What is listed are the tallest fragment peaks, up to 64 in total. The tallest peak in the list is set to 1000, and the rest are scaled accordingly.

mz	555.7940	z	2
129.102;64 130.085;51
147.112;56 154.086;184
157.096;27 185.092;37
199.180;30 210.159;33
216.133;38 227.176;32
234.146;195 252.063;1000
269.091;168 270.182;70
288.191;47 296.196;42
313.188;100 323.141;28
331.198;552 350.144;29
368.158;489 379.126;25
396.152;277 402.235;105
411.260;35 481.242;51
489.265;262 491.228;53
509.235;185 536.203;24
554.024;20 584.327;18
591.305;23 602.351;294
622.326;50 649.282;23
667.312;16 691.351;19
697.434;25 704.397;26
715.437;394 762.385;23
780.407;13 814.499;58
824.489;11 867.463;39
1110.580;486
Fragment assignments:
  331.198 y3
  234.146 y2
  313.188 y3-H2O
  129.102 y1-H2O
  147.112 y1
  491.228 y4
  130.085 y1-NH3
  216.133 y2-H2O
Proposed peptide: LYRVSC[+57.0215]PSK with an M+1 precursor
Probability: 80%
Lower-ranked matches: other (confidence 20%)

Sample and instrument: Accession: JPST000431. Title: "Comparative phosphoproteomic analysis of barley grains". Conditions of this sample: organism: Hordeum vulgare; material: seed embryo; extract: phosphopeptide enrichment (HAMMOC). Digest: trypsin. The spectra were recorded on TripleTOF 5600.